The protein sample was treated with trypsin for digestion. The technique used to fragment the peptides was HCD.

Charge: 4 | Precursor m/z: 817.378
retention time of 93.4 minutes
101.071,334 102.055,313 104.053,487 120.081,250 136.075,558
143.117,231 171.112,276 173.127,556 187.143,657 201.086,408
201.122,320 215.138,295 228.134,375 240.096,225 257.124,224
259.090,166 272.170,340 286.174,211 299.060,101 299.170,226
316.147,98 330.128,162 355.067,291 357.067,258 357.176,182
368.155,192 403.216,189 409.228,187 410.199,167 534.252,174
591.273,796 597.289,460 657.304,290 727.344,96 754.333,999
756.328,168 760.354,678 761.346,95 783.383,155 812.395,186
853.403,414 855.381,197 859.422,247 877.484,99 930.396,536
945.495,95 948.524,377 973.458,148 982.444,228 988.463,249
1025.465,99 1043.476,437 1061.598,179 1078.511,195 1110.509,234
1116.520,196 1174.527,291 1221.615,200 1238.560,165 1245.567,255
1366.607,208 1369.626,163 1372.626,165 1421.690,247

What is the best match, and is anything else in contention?
VAEDLESEGLMAEEVQAVQQQEVYGMMPR
Certainty: near certain

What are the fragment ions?
- 754.333: y6
- 591.273: y5
- 760.354: y13-NH3++
- 136.075: Imm-Y
- 930.396: b9
- 104.053: Imm-M
- 1043.476: b10
- 853.403: y7
- 201.086: internal AE
- 228.134: internal VQ
- 272.170: y2
- 101.071: Imm-Q
- 102.055: Imm-E
- 1174.527: b11
- 657.304: b6
- 171.112: b2
- 1245.567: b12
- 1110.509: y9
- 143.117: a2
- 982.444: y8
- 299.170: internal VQA
- 257.124: internal QQ
- 1366.607: y11
- 855.381: b8-H2O
- 403.216: y3
- 357.176: internal EVQ
- 534.252: y4
- 259.090: internal EE
- 1238.560: y10
- 330.128: internal AEE
- 1025.465: b10-H2O

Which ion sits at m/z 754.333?
m/z 754.333 represents y6, namely the last 6 residues (YGMMPR), charge 1+.